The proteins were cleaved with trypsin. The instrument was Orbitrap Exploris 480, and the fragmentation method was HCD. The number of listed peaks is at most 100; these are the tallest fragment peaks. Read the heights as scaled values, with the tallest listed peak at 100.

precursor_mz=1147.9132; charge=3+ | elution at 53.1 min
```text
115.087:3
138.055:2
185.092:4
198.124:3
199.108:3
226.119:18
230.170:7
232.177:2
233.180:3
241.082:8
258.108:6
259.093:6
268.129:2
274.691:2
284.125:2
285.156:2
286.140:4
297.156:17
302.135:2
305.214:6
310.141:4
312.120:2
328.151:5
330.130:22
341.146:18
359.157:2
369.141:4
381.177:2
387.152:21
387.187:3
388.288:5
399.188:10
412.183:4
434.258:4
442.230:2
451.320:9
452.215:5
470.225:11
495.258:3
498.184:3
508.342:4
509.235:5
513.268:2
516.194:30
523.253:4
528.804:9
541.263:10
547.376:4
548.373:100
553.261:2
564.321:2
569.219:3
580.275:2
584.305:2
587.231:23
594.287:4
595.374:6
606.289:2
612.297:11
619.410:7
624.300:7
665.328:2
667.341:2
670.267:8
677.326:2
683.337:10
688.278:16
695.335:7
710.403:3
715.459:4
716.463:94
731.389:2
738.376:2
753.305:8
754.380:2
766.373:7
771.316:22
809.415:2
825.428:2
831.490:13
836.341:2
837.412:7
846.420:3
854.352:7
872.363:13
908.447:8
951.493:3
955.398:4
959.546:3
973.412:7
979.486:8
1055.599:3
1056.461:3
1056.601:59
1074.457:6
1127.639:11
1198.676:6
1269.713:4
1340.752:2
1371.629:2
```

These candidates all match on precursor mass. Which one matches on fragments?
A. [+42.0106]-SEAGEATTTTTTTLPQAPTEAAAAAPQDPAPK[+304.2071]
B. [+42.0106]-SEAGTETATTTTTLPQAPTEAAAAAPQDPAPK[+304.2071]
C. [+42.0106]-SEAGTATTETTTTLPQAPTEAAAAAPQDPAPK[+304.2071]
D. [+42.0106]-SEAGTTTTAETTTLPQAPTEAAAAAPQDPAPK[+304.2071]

A = [+42.0106]-SEAGEATTTTTTTLPQAPTEAAAAAPQDPAPK[+304.2071]. How many b and y ions match? 20 for A, 17 for B, 17 for C and 17 for D.

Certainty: 99%
Assigned peaks: 548.373 [y2] | 716.463 [y4] | 1056.601 [y7] | 516.194 [b5] | 587.231 [b6] | 330.130 [b3] | 771.316 [b8-H2O] | 387.152 [b4] | 341.146 [internal PQD] | 226.119 [internal PQ] | 297.156 [internal PQA] | 688.278 [b7] | 872.363 [b9-H2O] | 831.490 [y5] | 1127.639 [y8] | 470.225 [internal PTEAA] | 541.263 [internal PTEAAA] | 399.188 [internal APTE] | 451.320 [y1] | 528.804 [y7^2] | 670.267 [b7-H2O] | 241.082 [b2-H2O] | 624.300 [internal PQAPTE] | 619.410 [y3] | 973.412 [b10-H2O] | 305.214 [whole tag] | 1074.457 [b11-H2O] | 1198.676 [y9] | 259.093 [b2] | 258.108 [internal EAG] | 328.151 [internal PTE] | 509.235 [internal PQDPA] | 310.141 [internal PTE-H2O] | 412.183 [internal APQD] | 1269.713 [y10] | 369.141 [b4-H2O] | 498.184 [b5-H2O] | 569.219 [b6-H2O] | 198.124 [internal PQ-CO] | 495.258 [internal PQAPT] | 199.108 [internal PT] | 959.546 [y6] | 1340.752 [y11] | 564.321 [y8^2] | 381.177 [internal DPAP] | 284.125 [internal DPA] | 274.691 [y2^2] | 312.120 [b3-H2O] | 302.135 [a3] | 285.156 [internal AAAA] | 359.157 [a4] | 606.289 [internal PQDPAP]